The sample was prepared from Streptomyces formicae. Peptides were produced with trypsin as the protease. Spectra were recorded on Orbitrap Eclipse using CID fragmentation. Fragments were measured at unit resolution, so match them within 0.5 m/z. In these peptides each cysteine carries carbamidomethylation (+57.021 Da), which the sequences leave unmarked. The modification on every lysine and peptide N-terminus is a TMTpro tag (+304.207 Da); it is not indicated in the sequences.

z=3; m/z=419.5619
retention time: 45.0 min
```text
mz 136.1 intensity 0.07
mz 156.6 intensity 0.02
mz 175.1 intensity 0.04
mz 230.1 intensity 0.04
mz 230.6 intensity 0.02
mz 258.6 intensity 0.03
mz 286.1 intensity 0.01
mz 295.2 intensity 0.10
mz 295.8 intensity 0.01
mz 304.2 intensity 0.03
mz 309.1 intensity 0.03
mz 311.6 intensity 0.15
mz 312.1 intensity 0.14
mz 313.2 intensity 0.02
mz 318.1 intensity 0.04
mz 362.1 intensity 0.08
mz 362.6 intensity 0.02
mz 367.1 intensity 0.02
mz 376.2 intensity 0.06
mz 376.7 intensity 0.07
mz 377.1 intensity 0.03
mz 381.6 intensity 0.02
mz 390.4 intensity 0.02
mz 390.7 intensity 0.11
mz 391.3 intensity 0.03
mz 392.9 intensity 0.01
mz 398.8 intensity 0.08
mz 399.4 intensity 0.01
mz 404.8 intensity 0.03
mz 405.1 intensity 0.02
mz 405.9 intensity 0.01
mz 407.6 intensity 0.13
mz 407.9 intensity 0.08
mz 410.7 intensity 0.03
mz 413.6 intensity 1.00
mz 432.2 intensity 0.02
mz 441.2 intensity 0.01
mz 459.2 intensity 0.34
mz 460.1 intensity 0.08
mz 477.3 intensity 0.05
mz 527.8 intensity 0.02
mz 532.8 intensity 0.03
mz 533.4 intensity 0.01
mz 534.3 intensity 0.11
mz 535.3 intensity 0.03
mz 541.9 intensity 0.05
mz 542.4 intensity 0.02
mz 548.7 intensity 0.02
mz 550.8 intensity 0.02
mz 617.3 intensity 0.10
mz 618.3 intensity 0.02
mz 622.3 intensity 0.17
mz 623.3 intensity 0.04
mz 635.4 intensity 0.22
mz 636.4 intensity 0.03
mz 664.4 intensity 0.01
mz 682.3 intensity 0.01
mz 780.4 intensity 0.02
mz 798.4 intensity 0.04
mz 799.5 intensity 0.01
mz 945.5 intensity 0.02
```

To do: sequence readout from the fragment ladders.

Converting the precursor at m/z 419.5619 (3+) to neutral mass gives 1255.664 Da.

y series, read from the C-terminus, beginning at water plus a proton (19.018):
y1 175.1: +156.1 = R
y2 312.1: +137.0 = H
y3 459.2: +147.1 = F
y4 622.3: +163.1 = Y
Gap from the last y ion to MH+: 634.4 = an unread stretch

From a start of one proton (1.007), the b ions read from the N-terminal end:
b1 376.2: +375.2 = A with the terminal +304.21
b2 477.3: +101.1 = T
b3 534.3: +57.0 = G
b4 635.4: +101.1 = T
b5 798.4: +163.0 = Y
b6 945.5: +147.1 = F
Last b ion to whole peptide (MH+, less water): 293.2 = maybe H + R; order not shown

The sequence assigned to this spectrum is ATGTYFHR, and its computed mass is 1255.663 Da.

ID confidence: confident, 99%
Peak labels:
- imm. Y, 136.1
- y1, 175.1
- y3(2+), 230.1
- y2-NH3, 295.2
- b4-H2O(2+), 309.1
- y4(2+), 311.6
- y2, 312.1
- b4(2+), 318.1
- y5(2+), 362.1
- b1, 376.2
- y6(2+) or b5-H2O(2+), 390.7
- precursor-H2O(3+), 413.6
- y3, 459.2
- y3 iso1, 460.1
- b2, 477.3
- b7-H2O(2+), 532.8
- b3, 534.3
- b3 iso1, 535.3
- b7(2+), 541.9
- b4-H2O, 617.3
- b4-H2O iso1, 618.3
- y4, 622.3
- y4 iso1, 623.3
- b4, 635.4
- b4 iso1, 636.4
- b5, 798.4
- b5 iso1, 799.5
- b6, 945.5